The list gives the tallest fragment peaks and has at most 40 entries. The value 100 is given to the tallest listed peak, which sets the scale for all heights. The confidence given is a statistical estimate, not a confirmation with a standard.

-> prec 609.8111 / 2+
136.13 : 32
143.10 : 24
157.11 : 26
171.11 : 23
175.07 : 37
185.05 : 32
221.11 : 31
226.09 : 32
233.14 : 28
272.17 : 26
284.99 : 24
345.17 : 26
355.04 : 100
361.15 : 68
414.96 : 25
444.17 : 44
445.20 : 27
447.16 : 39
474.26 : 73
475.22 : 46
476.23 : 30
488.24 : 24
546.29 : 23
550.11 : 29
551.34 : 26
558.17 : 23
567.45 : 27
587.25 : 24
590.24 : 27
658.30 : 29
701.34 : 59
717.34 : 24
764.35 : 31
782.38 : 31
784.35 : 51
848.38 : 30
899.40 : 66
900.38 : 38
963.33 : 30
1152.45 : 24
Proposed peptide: AALDM(ox)NLLGER [99%]
Molecular formula: C50H87N15O18S
Monoisotopic mass: 1217.6074 Da
Precursor mass error: +0.2 ppm
Intensity explained: 28%
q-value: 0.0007
Source protein: Ribonuclease PH (rph, Q113J5)
Protein positions: 101-111
Species: Trichodesmium erythraeum
Precursor neutral mass: 1217.608 Da
Annotated peaks:
136.13 : 32 (unknown)
143.10 : 24 (b2)
157.11 : 26 (y1-H2O)
171.11 : 23 (unknown)
175.07 : 37 (y1)
185.05 : 32 (unknown)
221.11 : 31 (unknown)
226.09 : 32 (unknown)
233.14 : 28 (unknown)
272.17 : 26 (unknown)
284.99 : 24 (unknown)
345.17 : 26 (unknown)
355.04 : 100 (unknown)
361.15 : 68 (y3)
414.96 : 25 (unknown)
444.17 : 44 (unknown)
445.20 : 27 (unknown)
447.16 : 39 (unknown)
474.26 : 73 (y4)
475.22 : 46 (unknown)
476.23 : 30 (unknown)
488.24 : 24 (unknown)
546.29 : 23 (unknown)
550.11 : 29 (unknown)
551.34 : 26 (unknown)
558.17 : 23 (unknown)
567.45 : 27 (unknown)
587.25 : 24 (y5)
590.24 : 27 (unknown)
658.30 : 29 (unknown)
701.34 : 59 (y6)
717.34 : 24 (a7)
764.35 : 31 (unknown)
782.38 : 31 (unknown)
784.35 : 51 (unknown)
848.38 : 30 (y7)
899.40 : 66 (unknown)
900.38 : 38 (unknown)
963.33 : 30 (y8)
1152.45 : 24 (unknown)

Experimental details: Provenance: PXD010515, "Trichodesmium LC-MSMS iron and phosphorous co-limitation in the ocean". Sample organism: Trichodesmium erythraeum IMS101. Recorded for this sample: strain: IMS101. Proteins were digested with trypsin. The experiment used Orbitrap Fusion as its mass spectrometer. The fragment scans are low resolution (about ±0.5 m/z).